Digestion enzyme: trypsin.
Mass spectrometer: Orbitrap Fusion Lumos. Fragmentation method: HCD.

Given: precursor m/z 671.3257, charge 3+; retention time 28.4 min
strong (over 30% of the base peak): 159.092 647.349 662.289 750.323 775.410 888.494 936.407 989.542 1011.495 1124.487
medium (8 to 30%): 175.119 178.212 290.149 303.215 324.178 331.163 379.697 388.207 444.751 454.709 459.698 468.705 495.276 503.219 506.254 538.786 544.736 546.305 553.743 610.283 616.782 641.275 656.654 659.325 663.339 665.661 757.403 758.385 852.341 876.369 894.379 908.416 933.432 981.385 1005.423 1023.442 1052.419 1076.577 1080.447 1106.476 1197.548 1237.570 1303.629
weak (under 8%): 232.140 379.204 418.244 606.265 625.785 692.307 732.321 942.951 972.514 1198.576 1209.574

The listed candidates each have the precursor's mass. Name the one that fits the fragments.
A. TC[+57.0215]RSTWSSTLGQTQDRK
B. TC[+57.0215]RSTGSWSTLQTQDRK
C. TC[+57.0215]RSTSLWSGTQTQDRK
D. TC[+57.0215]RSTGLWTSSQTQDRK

Answer: B (TC[+57.0215]RSTGSWSTLQTQDRK).

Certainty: confident
Annotated peaks: [(159.092, "Imm-W"), (303.215, "y2"), (324.178, "y5(2+)"), (379.204, "y6-H2O(2+)"), (379.697, "y6-NH3(2+)"), (388.207, "y6(2+)"), (418.244, "y3"), (444.751, "y7(2+)"), (459.698, "b8-H2O(2+)"), (468.705, "b8(2+)"), (495.276, "y8(2+)"), (503.219, "b9-H2O(2+)"), (538.786, "y9(2+)"), (546.305, "y4"), (553.743, "b10-H2O(2+)"), (606.265, "b5"), (610.283, "b11-H2O(2+)"), (647.349, "y5"), (665.661, "precursor-NH3(3+)"), (732.321, "b7-H2O"), (750.323, "b7"), (757.403, "y6-H2O"), (758.385, "y6-NH3"), (775.410, "y6"), (888.494, "y7"), (933.432, "b16(2+)"), (936.407, "b8"), (972.514, "y8-NH3"), (989.542, "y8"), (1005.423, "b9-H2O"), (1023.442, "b9"), (1076.577, "y9"), (1106.476, "b10-H2O"), (1124.487, "b10"), (1209.574, "a11"), (1237.570, "b11")]
Apparently also in the isolation window: AAFAEC[+57.0215]C[+57.0215]QAADK, charge 2, m/z 671.28; its peaks: b3 290.149, y6 692.307, y7 852.341, y8 981.385, y9 1052.419